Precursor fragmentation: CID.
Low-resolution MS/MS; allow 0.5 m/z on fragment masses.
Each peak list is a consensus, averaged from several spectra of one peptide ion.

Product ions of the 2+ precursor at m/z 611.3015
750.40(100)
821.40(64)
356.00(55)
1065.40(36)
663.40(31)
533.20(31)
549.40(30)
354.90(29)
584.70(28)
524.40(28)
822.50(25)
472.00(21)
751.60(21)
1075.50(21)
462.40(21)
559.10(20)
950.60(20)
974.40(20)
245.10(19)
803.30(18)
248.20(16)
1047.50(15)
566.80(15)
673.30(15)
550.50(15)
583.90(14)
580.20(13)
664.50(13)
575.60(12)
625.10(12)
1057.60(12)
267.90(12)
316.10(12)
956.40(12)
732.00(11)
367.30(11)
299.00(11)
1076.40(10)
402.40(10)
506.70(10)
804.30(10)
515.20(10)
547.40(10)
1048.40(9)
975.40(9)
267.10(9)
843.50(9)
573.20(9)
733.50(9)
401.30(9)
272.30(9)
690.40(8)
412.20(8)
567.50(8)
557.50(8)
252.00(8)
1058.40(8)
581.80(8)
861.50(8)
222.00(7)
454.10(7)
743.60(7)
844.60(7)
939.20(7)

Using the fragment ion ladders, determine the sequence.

The precursor at m/z 611.3015 with charge 2+ has a neutral mass of 1220.588 Da.

Starting from water plus a proton (19.018), the y series reads from the C-terminus:
y2 248.20: +229.18 = tentatively D + N, or K/Q + T, order unknown
y4 462.40: +214.20 = tentatively D + V, or L/I + T, order unknown
y5 549.40: +87.00 = S
y6 663.40: +114.00 = N
y7 750.40: +87.00 = S
y8 821.40: +71.00 = A
y9 950.60: +129.20 = E
y10 1065.40: +114.80 = D
Delta (MH+ - last y): 156.20 = tentatively R, or G + V, order unknown

From the N-terminus, the b series, with one proton (1.007) as its origin:
b 272.30: +271.29 = tentatively D + R, order unknown
b 401.30: +129.00 = E
b 559.10: +157.80 = tentatively A + S, or G + T, order unknown
b 673.30: +114.20 = N
b 861.50: +188.20 = tentatively G + M, or S + T, order unknown
b 974.40: +112.90 = L/I
b 1075.50: +101.10 = T
How far from the last b ion to MH+ minus water? 128.09 = K/Q

Across the two ladders, b 861.50 to the complement of y 462.40: 101.30 = T

Result: (156.20 Da)DEASNSTLT(K/Q), incomplete where a mass is shown. I and L are not distinguished.

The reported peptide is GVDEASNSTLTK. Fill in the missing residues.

Gap 156.20 -> GV (156.090)
Peptide mass: 1220.588 Da (calculated).

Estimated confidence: 99%
Peak labels: y7 at 750.40; y8 at 821.40; y10 at 1065.40; y6 at 663.40; y10(2+) at 533.20; y5 at 549.40; y8 iso1 at 822.50; y7 iso1 at 751.60; b11 at 1075.50; y4 at 462.40; b6 at 559.10; y9 at 950.60; b10 at 974.40; y2 at 248.20; y10-H2O or a11 at 1047.50; b7 at 673.30; y6 iso1 at 664.50; b11-H2O at 1057.60; b10-H2O at 956.40; b11 iso1 at 1076.40; b10 iso1 at 975.40; b9-H2O at 843.50; b4 at 401.30; b3 at 272.30; b9 at 861.50; b5-H2O at 454.10